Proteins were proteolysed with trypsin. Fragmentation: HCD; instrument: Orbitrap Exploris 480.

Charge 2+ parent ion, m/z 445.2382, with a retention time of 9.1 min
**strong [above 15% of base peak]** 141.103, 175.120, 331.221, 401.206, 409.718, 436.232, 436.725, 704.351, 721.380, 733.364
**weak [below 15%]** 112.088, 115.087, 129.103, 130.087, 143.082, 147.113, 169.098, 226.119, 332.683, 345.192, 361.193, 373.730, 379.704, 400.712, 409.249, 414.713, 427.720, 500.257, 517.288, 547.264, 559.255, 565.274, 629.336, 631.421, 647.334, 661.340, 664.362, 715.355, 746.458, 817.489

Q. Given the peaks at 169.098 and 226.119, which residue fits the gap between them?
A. A difference of 57.021 is observed; it matches glycine (G), residue mass 57.021.

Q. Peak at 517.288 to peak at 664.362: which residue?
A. The two peaks differ by 147.074; this matches phenylalanine (F), residue mass 147.068.

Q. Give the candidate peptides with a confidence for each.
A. APGFGERR
Chance of being right: 0.99

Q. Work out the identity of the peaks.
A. 112.09 [immonium R-NH3] | 141.10 [a2] | 169.10 [b2] | 175.12 [y1] | 226.12 [b3] | 331.22 [y2] | 332.68 [y5++] | 361.19 [y6++] | 400.71 [y7-H2O++] | 401.21 [y7-NH3++] | 409.72 [y7++] | 436.23 [precursor-H2O++] | 436.73 [precursor-NH3++] | 500.26 [y4-NH3] | 517.29 [y4] | 559.26 [b6] | 647.33 [y5-NH3] | 664.36 [y5] | 704.35 [y6-NH3] | 715.36 [b7] | 721.38 [y6]